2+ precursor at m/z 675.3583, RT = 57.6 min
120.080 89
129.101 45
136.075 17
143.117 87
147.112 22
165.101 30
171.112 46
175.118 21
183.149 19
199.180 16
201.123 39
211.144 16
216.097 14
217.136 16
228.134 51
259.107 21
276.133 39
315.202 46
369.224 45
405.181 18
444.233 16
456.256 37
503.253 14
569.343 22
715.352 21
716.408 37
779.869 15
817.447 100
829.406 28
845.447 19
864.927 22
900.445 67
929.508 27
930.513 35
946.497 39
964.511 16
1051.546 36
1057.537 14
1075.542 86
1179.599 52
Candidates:
- AVGASFPLYEPAK - 99%
Theoretical neutral mass: 1348.7027 Da
Mass error: -0.5 ppm
Matched intensity: 52%
Bonds covered: 7 of 12
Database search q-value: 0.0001
Protein: Proliferation marker protein Ki-67 (MKI67, P46013)
Location: 332-344
Protein's organism: Homo sapiens
Labelled peaks: 147.112 y1 | 315.202 y3 | 817.447 y7 | 964.511 y8 | 1051.546 y9 | 1179.599 y11 | 171.112 b2 | 228.134 b3 | 129.101 y1-H2O | 201.123 y2-NH3 | 946.497 y8-H2O | 143.117 a2 | 183.149 int(PL-CO) | 211.144 int(PL) | 216.097 int(GAS) | 120.080 imm. F | 136.075 imm. Y
Another precursor seems to contribute: FQETEFLSPPR, charge 2, m/z 675.84; its peaks: 175.118 y1 | 276.133 b2 | 369.224 y3 | 456.256 y4 | 569.343 y5 | 716.408 y6 | 845.447 y7 | 1075.542 y9

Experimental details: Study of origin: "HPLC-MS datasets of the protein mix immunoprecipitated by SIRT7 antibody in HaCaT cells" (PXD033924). Material from Homo sapiens was analysed. Experimental condition: strain: HaCaT; material: keratinocyte cell lysate; medium: DMEM with 10% fetal bovine serum. Enzyme: trypsin. Data were collected with HCD fragmentation on Orbitrap Fusion.